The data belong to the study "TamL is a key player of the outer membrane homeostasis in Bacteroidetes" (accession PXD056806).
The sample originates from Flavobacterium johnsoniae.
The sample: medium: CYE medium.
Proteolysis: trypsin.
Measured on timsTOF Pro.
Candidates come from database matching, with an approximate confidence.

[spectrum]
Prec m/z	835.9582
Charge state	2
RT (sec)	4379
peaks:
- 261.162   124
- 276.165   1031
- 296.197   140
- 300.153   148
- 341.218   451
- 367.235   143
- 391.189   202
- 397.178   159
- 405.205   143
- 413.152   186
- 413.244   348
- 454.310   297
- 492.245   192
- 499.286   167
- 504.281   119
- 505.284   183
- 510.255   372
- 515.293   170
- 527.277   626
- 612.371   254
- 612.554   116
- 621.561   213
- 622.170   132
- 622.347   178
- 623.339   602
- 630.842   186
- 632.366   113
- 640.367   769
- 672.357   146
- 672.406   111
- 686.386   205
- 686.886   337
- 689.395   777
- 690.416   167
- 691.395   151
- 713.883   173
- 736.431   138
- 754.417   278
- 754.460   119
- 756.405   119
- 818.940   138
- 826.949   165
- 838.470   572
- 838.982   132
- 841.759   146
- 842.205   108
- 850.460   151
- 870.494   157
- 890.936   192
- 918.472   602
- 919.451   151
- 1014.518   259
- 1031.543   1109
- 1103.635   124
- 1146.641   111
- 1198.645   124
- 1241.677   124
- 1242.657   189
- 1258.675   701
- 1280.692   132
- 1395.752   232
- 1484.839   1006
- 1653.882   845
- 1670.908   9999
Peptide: ADILNLLNDGKIDTR
ID confidence: confident, 99%
Modified residues: none; Formula: C71H123N21O25; Backbone bonds with an ion: 11 of 14; Protein match: Membrane associated serine protease, rhomboid family (SAMN05444388_103193, A0A1M7DN77); Species: Flavobacterium johnsoniae; Order not shown by the fragments: A1-D2, N8-D9, T14-R15
Fragment assignments:
276.165,y2
300.153,b3
341.218,int. ILN
391.189,y3
413.244,b4
499.286,a5
504.281,y4
510.255,b5-NH3
527.277,b5
612.371,a6
622.347,b6-H2O
623.339,b6-NH3
632.366,y5
640.367,b6
672.357,y6-NH3
686.386,y12 2+
686.886,y12 2+ isotope
689.395,y6
736.431,b7-NH3
826.949,precursor-H2O 2+
850.460,b8-NH3
918.472,y8
1014.518,y9-NH3
1031.543,y9
1258.675,y11
1395.752,b13
1484.839,y13
1670.908,precursor